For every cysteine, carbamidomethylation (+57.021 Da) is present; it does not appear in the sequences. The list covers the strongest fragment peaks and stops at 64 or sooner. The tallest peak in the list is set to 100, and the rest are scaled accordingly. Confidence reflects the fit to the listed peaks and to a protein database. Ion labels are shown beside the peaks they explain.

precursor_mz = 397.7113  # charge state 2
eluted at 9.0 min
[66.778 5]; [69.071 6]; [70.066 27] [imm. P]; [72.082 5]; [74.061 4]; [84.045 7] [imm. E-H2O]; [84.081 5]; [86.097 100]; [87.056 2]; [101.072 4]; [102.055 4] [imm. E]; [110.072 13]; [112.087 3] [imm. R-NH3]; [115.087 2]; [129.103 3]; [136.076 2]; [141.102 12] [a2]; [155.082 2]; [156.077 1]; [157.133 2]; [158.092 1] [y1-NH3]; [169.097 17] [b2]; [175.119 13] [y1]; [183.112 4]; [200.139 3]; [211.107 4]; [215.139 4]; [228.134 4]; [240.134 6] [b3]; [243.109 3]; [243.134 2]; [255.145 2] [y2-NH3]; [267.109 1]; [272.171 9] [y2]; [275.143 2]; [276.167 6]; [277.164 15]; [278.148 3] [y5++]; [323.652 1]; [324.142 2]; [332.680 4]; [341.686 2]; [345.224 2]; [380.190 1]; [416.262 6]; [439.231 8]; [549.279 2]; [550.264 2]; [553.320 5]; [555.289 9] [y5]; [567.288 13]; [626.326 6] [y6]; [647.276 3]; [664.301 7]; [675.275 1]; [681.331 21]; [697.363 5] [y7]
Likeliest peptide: PAAPGEPR (moderate)
Measured neutral mass: 793.408 Da

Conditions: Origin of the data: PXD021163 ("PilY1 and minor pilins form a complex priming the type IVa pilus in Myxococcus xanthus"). In terms of species, the sample is from Myxococcus xanthus DK 1622. Proteins were cut into peptides with trypsin. Which instrument? Q Exactive.